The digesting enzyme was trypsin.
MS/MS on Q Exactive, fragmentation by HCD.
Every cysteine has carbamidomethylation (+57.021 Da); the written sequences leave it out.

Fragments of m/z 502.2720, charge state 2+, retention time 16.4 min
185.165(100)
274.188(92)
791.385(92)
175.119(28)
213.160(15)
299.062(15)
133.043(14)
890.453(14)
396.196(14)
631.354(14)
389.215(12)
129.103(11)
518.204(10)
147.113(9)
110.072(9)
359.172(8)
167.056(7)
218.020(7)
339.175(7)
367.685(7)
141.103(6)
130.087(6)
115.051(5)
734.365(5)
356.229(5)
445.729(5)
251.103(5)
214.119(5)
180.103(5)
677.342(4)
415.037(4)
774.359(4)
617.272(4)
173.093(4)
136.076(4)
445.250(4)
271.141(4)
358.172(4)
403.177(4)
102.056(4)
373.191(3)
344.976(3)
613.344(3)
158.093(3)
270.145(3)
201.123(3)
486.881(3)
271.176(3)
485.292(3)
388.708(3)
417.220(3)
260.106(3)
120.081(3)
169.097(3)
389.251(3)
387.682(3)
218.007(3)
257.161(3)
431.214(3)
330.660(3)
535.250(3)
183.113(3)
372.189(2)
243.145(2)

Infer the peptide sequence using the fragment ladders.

The precursor ion (m/z 502.2720, charge 2+) has a neutral mass of 1002.529 Da.

The y series goes from the C-terminus, and its starting value is water plus a proton (19.018):
y1 175.119: +156.101 = R
y2 274.188: +99.069 = V
y3 389.215: +115.027 = D
y(n) 631.354: +242.139 = tentatively E + L/I, or K + N, order unknown
y(n) 791.385: +160.031 = C(+57.02)
y(n) 890.453: +99.068 = V
Interval from the last y ion to the full peptide (MH+): 113.08 = L/I

b series, reading in from the N-terminus, initial value a proton (1.007):
b2 213.160: +212.153 = tentatively L/I + V, order unknown
b3 373.191: +160.031 = C(+57.02)

Reading, N- to C-terminus: LVC[gap 242.139]DVR (unresolved stretches are given as masses). L is written for L/I.

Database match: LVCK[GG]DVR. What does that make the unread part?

242.139: K[GG], 242.138 by calculation
Whole peptide: calculated 1002.528 Da, measured 1002.529.

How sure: high
Peak identities: {"y1+ +R": 175.119, "y2+ +V": 274.188, "y3+ +D": 389.215, "y4+ +K[GG]": 631.354, "y5+ +C": 791.385, "y5++": 396.196, "y6+ +V": 890.453, "y6++": 445.729, "b2+ +LV": 213.160, "b3+ +C": 373.191, "y1-NH3+": 158.093, "y2-NH3+": 257.161, "y3-NH3+": 372.189, "y4-H2O+": 613.344, "y5-NH3+": 774.359, "y5-NH3++": 387.682, "a2+": 185.165, "internal VC": 260.106, "internal K[GG]D": 358.172, "internal CK[GG]": 403.177, "internal CK[GG]D": 518.204, "internal VCK[GG]D": 617.272, "imm. C(cam)": 133.043}